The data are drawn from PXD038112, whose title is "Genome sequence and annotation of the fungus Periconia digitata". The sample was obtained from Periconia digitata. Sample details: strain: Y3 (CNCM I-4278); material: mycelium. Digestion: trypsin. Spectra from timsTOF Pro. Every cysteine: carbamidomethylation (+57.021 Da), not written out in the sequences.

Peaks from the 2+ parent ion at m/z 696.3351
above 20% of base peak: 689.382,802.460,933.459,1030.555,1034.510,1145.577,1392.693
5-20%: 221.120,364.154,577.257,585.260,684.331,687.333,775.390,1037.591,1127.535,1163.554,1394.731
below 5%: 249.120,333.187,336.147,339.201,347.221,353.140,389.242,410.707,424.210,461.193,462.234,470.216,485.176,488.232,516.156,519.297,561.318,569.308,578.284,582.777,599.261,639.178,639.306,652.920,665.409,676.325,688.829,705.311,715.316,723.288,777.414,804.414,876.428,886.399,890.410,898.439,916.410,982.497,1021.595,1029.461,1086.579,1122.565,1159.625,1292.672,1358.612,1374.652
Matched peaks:
  333.187 y2 +WK
  462.234 y3 +E
  577.257 y4 +D
  676.325 y5 +V
  775.390 y6 +V
  876.428 y7 +T
  933.459 y8 +G
  1034.510 y9 +T
  1163.554 y10 +E
  599.261 b6-H2O
  687.333 parent-H2O^2
Top candidate: DLETGTVVDEWK, 99%
Mass error: -4.3 ppm
Matched intensity: 22%
Bonds covered: 9 of 11
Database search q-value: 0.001
Protein match: VID27-domain-containing protein (PDIGIT_LOCUS8366, A0A9W4XW07)
Position in protein: 504-515
Cleavage: one end was not made by the enzyme